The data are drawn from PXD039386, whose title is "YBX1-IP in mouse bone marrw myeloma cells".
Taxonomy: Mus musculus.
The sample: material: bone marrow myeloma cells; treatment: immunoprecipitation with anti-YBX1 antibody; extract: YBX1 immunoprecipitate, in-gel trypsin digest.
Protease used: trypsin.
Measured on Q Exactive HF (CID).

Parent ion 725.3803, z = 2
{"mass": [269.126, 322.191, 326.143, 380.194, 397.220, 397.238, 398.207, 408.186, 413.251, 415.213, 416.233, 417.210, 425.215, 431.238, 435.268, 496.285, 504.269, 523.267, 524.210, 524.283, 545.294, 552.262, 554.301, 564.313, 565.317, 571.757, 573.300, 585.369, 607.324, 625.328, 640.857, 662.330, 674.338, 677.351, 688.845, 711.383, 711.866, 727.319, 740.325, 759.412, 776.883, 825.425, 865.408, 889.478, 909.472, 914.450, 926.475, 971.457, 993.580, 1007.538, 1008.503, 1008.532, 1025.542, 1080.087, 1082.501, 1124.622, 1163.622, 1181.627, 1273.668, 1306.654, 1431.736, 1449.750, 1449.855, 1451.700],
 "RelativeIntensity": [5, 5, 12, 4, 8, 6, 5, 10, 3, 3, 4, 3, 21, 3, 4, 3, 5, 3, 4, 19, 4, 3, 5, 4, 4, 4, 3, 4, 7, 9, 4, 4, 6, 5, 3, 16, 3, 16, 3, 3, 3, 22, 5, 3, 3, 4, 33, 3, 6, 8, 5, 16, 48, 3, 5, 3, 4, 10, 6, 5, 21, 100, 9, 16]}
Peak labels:
- 322.191: y_2
- 435.268: y_3
- 564.313: y_4
- 711.383: y_5
- 825.425: y_6
- 926.475: y_7
- 1025.542: y_8
- 1124.622: y_9
- 1181.627: y_10
- 269.126: b_3
- 326.143: b_4
- 425.215: b_5
- 524.283: b_6
- 625.328: b_7
- 1007.538: y_8-H2O
- 1008.503: y_8-NH3
- 504.269: y_8-H2O++
- 554.301: y_9-NH3++
- 1163.622: y_10-H2O
- 408.186: b_5-NH3
- 607.324: b_7-H2O
- 397.220: a_5
- 496.285: a_6
- 1449.750: parent
Sequences that fit:
* GT[-18.0106]QGVVTNFEIFR 85%
Elemental formula: C66H100N18O19 | Error: +3.3 ppm | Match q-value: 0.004 | Measured neutral mass: 1448.746 Da | Residues the ladder does not order: G1-Q3, F12-R13